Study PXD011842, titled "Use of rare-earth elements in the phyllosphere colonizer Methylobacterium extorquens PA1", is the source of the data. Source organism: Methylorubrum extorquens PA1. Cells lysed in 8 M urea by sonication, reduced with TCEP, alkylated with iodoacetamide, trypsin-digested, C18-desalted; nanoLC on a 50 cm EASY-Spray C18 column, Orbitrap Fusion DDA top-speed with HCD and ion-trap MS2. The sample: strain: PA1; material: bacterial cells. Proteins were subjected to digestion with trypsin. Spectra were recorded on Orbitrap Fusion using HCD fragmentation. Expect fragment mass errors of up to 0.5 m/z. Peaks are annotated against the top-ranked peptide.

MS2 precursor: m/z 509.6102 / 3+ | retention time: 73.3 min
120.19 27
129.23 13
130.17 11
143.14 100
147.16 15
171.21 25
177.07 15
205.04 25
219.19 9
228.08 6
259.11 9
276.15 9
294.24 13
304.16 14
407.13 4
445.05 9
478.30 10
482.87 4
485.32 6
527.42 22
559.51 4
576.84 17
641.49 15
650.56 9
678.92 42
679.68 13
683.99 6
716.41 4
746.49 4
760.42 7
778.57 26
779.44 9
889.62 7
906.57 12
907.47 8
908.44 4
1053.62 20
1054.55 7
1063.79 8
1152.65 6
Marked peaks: 147.16 y1, 294.24 y2, 478.30 y4, 641.49 y5, 778.57 y6, 906.57 y7, 1053.62 y8, 527.42 y8^2+, 1152.65 y9, 576.84 y9^2+, 650.56 y10^2+, 678.92 y11^2+, 171.21 b2, 228.08 b3, 129.23 y1-H2O, 276.15 y2-H2O, 889.62 y7-NH3, 143.14 a2, 120.19 Imm-F, 779.44 y6 13C, 907.47 y7 13C, 1054.55 y8 13C
Top hit: AVGFVFQHYALFK (99%)
Calculated mass: 1525.8082 Da; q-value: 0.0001; Precursor neutral mass: 1525.809 Da; Stretches of unproven order: A1-V2, A10-L11